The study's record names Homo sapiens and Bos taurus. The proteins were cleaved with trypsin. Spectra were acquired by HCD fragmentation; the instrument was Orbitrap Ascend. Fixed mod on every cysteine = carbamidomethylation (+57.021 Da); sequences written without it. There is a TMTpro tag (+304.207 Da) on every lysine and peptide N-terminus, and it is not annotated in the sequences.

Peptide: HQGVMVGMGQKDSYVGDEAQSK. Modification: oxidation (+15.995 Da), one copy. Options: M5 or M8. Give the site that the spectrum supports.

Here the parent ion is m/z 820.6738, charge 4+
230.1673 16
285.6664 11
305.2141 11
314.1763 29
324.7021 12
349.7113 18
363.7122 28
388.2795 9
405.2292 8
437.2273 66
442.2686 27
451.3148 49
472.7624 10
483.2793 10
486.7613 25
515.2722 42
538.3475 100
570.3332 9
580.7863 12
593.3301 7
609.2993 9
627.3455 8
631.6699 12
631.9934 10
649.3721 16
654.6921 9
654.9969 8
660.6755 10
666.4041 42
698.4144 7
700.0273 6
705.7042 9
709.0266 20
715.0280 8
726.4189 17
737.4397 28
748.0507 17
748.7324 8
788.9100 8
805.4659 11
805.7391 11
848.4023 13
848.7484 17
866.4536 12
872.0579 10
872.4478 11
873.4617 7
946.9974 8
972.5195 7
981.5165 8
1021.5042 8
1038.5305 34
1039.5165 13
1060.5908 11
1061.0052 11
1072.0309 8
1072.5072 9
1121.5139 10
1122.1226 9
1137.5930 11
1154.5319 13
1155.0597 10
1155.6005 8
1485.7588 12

The modified site is M5, giving HQGVM(+15.99)VGMGQKDSYVGDEAQSK. The observation of b5++ at 437.2273, b6++ at 486.7613 and b7++ at 515.2722 is consistent with M5 and inconsistent with M8.

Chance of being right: 0.99
Interpreted peaks:
b2++ 285.6664
whole tag 305.2141
b3++ 314.1763
y3-H2O++ 324.7021
b4++ 363.7122
b5++ 437.2273
b1 442.2686
y1 451.3148
b6++ 486.7613
b7++ 515.2722
y2 538.3475
b2 570.3332
b8++ 580.7863
b11+++ 593.3301
b9++ 609.2993
b3 627.3455
b12+++ 631.6699
y3-NH3 649.3721
b13+++ 660.6755
y3 666.4041
b14+++ 715.0280
b4 726.4189
y4 737.4397
b15+++ 748.0507
b18+++ 848.4023
b5 873.4617
b12++ 946.9974
b6 972.5195
y6 981.5165
y7-NH3 1021.5042
y7 1038.5305
b14++ 1072.0309
y8 1137.5930